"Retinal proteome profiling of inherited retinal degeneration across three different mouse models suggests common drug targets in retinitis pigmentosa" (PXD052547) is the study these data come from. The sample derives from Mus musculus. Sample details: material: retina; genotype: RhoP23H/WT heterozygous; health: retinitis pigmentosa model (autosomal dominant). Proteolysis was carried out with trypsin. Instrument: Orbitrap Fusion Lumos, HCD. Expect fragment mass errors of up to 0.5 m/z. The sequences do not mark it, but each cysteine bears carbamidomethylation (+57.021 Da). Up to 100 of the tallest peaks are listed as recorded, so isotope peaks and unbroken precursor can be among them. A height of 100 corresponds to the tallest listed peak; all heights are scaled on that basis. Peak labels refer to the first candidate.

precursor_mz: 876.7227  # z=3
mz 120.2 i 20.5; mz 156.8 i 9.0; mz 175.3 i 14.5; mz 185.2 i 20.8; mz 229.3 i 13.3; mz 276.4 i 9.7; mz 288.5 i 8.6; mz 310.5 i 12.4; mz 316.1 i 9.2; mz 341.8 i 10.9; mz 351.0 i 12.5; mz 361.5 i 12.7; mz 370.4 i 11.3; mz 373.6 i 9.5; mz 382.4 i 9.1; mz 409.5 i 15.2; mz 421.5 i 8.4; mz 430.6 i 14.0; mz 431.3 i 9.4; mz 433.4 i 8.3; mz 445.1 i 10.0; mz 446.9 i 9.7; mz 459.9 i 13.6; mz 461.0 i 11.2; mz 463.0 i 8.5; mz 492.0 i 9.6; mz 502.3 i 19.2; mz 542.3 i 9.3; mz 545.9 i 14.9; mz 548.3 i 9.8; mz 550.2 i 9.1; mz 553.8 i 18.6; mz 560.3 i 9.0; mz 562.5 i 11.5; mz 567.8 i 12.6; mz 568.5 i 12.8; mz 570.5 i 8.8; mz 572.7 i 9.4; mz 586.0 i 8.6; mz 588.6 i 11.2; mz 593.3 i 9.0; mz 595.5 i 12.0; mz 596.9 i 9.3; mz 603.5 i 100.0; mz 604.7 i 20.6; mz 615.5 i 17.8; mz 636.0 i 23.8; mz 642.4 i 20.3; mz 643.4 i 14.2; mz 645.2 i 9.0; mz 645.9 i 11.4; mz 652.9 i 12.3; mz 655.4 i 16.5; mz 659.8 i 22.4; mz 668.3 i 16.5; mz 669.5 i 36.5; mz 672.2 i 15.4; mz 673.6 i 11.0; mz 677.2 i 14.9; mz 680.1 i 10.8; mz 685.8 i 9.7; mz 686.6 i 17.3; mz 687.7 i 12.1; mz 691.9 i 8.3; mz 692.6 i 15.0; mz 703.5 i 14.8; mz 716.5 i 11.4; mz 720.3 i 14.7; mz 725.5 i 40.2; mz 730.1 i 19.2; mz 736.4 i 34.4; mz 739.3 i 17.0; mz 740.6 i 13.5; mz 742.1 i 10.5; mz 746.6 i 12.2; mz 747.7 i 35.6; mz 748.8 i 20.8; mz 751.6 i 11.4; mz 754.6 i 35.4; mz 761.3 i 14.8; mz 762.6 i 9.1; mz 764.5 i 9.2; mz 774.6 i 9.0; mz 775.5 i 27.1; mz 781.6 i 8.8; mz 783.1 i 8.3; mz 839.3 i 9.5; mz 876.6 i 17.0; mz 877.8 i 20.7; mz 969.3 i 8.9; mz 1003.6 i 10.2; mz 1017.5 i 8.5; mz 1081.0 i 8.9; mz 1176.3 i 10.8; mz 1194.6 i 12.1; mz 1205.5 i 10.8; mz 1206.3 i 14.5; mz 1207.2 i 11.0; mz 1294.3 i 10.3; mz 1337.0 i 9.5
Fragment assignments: 550.2 is y4+, 736.4 is y6+, 747.7 is y13++, 502.3 is b8++, 567.8 is b9++, 1205.5 is b10+, 603.5 is b10++, 725.5 is b12++, 839.3 is b14++, 120.2 is immonium F
Interpretation: ELHDM(ox)FVDMAMLVESQGEM(ox)IDR
Confidence: 85%
Other possibilities: none of these (confidence 15%)
Calculated monoisotopic mass: 2627.1376 Da; Share of listed intensity explained: 20%; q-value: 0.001; Taxon: Mus musculus; Residues the ladder does not order: E1-D8, M11-L12, V13-E14, S15-Q16, G17-E18, M19-R22